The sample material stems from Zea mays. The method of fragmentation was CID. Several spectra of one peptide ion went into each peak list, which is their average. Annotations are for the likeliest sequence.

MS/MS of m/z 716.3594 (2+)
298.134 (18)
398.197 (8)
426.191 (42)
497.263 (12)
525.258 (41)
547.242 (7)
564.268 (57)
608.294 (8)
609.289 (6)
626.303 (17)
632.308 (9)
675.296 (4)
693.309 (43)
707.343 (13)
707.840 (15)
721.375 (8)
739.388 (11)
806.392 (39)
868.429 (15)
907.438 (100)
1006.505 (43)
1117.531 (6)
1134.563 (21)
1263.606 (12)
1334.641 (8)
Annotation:
298.134	b(3)
398.197	a(4)
426.191	b(4)
497.263	a(5)
525.258	b(5)
547.242	y(4)-NH3
564.268	y(4)
608.294	b(6)-H2O
609.289	b(6)-H2O isotope
626.303	b(6)
632.308	y(10)++
675.296	y(5)-H2O
693.309	y(5)
707.343	prec-H2O++
707.840	prec-NH3++
721.375	b(7)-H2O
739.388	b(7)
806.392	y(6)
868.429	b(8)
907.438	y(7)
1006.505	y(8)
1117.531	y(9)-NH3
1134.563	y(9)
1263.606	y(10)
1334.641	y(11)
Peptide: PAEQVTLEPYER
Match confidence: 99%
Alternatives: none in contention
Mods: none | Chemical formula: C63H98N16O22 | Calculated monoisotopic mass: 1430.7042 Da | Backbone bonds with an ion: 8 of 11